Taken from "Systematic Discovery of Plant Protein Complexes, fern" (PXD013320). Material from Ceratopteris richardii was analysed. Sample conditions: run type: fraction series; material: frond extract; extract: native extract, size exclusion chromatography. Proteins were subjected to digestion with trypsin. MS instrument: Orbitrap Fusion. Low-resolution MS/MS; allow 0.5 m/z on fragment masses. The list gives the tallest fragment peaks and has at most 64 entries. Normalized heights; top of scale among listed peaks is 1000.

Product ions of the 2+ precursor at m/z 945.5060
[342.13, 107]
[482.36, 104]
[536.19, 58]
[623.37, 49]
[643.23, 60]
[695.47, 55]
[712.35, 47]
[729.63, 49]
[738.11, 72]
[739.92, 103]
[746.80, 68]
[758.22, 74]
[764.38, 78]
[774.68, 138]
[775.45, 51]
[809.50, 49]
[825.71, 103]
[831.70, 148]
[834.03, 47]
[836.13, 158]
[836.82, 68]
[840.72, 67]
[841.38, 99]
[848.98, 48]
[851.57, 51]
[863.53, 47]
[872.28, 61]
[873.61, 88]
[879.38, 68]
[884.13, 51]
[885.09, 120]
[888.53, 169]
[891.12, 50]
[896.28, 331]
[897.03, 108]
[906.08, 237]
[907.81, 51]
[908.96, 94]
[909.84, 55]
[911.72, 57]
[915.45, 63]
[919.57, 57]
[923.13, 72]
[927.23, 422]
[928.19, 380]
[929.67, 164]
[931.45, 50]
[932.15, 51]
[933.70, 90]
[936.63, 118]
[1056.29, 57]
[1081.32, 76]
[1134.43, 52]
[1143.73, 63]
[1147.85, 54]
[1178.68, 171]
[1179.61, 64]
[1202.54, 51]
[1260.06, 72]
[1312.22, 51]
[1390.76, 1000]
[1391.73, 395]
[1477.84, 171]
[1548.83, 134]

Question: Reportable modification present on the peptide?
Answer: No, nothing to report.

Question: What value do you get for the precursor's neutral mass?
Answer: Taking the proton mass 1.00728 off the m/z and then multiplying by 2 gives 1888.997 Da.

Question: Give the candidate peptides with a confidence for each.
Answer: {"VEIASPDPSMTLLTFLR": "99%"}

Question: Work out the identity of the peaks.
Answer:
b3	342.13
b5-H2O	482.36
y4	536.19
b7	712.35
b8	809.50
y15^2+	831.70
y7	863.53
b9-NH3	879.38
y16^2+	896.28
parent-H2O^2+	936.63
y10	1178.68
y10 iso1	1179.61
y12	1390.76
y12 iso1	1391.73
y13	1477.84
y14	1548.83

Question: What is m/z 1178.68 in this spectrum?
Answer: Ion: y10. m/z: 1178.68. Corresponds to the last 10 residues (PSMTLLTFLR), charge 1+.

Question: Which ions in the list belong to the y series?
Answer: y4, y7, y10, y12, y13, y14, y15 and y16.